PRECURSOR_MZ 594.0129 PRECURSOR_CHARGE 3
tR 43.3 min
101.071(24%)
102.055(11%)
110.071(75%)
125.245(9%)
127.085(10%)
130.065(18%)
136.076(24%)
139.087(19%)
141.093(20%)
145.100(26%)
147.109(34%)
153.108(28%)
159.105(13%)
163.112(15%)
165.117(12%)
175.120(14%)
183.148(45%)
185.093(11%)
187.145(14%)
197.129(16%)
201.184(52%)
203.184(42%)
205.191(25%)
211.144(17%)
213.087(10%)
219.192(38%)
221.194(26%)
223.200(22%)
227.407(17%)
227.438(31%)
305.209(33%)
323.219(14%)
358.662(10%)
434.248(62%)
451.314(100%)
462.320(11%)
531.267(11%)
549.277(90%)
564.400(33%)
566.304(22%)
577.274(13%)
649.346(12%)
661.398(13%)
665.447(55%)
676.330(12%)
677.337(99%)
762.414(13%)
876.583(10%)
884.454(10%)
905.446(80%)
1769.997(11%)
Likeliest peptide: [iTRAQ8plex]-EDQIDPLTLK[iTRAQ8plex] (confidence 99%)
Modifications: an iTRAQ 8-plex tag on the N-terminus and an iTRAQ 8-plex tag on K10
Precursor error: -4.0 ppm
Matched intensity: 43%
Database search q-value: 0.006
Observed mass: 1779.017 Da
Order not fixed by the main ion series: I4-D5, P6-L7
Assignments: [(451.314, "y1"), (564.400, "y2"), (665.447, "y3"), (434.248, "b1"), (549.277, "b2"), (677.337, "b3"), (905.446, "b5"), (531.267, "b2-H2O"), (649.346, "a3"), (101.071, "immonium Q"), (102.055, "immonium E"), (305.209, "intact tag")]

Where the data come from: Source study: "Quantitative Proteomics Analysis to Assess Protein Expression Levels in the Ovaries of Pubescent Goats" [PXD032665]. The sample originates from Capra hircus. Recorded for this sample: strain: Anhui white goat; material: ovary; itraq mix: prepubertal and pubertal ovaries. Digestion was done with trypsin. Data were collected on Q Exactive HF.